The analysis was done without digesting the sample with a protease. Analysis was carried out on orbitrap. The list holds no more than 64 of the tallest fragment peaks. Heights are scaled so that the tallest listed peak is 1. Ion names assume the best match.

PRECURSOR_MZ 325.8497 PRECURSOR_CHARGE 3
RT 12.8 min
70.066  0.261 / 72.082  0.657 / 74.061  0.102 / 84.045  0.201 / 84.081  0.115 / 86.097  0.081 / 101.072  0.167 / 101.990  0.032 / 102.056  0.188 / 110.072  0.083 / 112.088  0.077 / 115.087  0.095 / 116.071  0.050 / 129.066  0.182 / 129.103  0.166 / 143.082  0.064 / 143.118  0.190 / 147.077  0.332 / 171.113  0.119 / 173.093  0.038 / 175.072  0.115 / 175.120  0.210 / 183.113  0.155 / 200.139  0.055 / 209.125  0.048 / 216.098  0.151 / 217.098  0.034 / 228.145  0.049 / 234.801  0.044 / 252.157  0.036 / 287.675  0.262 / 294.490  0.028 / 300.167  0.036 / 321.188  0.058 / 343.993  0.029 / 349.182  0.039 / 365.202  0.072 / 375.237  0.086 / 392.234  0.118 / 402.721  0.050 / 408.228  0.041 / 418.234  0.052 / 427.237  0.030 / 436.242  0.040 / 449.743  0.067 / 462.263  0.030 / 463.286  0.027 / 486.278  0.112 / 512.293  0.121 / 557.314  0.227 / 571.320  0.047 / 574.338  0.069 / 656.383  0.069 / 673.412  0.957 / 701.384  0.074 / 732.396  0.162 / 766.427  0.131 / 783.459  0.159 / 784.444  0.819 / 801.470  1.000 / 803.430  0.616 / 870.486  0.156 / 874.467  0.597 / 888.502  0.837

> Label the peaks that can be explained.
| m/z | ion |
|---|---|
| 72.082 | imm V |
| 74.061 | imm T |
| 84.045 | imm Q-NH3 |
| 101.072 | imm Q |
| 112.088 | imm R-NH3 |
| 143.118 | VA-CO internal |
| 147.077 | a2 |
| 171.113 | VA internal |
| 173.093 | AT internal |
| 175.072 | b2 |
| 175.120 | y1 |
| 216.098 | SQ internal |
| 228.145 | y2-H2O |
| 252.157 | y4++ |
| 287.675 | y5++ |
| 392.234 | y7-H2O++ |
| 436.242 | y8-NH3++ |
| 486.278 | y4-NH3 |
| 557.314 | y5-NH3 |
| 574.338 | y5 |
| 656.383 | y6-NH3 |
| 673.412 | y6 |
| 783.459 | y7-H2O |
| 784.444 | y7-NH3 |
| 801.470 | y7 |
| 870.486 | y8-H2O |
| 888.502 | y8 |

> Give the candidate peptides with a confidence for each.
1. SSQVATRAR | high, 99%